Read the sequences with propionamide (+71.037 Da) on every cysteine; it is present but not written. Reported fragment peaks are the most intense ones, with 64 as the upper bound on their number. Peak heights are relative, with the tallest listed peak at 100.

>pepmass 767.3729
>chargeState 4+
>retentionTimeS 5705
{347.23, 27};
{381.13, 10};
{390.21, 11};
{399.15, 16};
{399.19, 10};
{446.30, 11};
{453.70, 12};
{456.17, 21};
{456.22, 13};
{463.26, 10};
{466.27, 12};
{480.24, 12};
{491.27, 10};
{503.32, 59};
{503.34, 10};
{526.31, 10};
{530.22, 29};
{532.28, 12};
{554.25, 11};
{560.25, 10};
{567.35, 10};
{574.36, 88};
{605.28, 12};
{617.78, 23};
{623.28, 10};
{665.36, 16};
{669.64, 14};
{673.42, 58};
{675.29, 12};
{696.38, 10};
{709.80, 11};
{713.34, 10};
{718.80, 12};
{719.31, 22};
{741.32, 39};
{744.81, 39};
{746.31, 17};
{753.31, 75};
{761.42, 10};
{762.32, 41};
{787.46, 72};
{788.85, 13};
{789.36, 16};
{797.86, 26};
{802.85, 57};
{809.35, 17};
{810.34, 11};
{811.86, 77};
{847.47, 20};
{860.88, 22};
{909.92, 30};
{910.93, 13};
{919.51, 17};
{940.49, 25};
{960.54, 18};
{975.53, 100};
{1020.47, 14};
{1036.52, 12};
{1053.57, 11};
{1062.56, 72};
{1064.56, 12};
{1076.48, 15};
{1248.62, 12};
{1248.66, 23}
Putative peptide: SCHGWVLGEHGDSSVPVWSGMNVAGVSLK
Estimated confidence: firm
Modified residues: only the fixed ones; Theoretical neutral mass: 3065.4488 Da; Matched intensity: 62%; Cleavages seen: 17 of 28; Order not shown by the fragments: S1-G4, W5-V6, L7-G8, E9-G11, P16-V17, G20-M21, S27-K29
Annotation: 347.23 y3; 381.13 b3-H2O; 446.30 y4; 456.17 b4; 456.22 b8^2; 480.24 HGWV internal; 503.32 y5; 574.36 y6; 617.78 b11^2; 665.36 y13-H2O^2; 673.42 y7; 675.29 b12^2; 709.80 b13-H2O^2; 718.80 b13^2; 741.32 b6; 753.31 b14-H2O^2; 762.32 b14^2; 787.46 y8; 802.85 b15-H2O^2; 811.86 b15^2; 909.92 b17^2; 975.53 y10; 1062.56 y11; 1248.66 y12

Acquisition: The sample was taken from Homo sapiens. Recorded for this sample: material: cerebral cortex; clinical group: Alzheimer disease; extract: sarkosyl-insoluble fraction. The proteins were cleaved with trypsin. Instrument of acquisition: timsTOF Pro.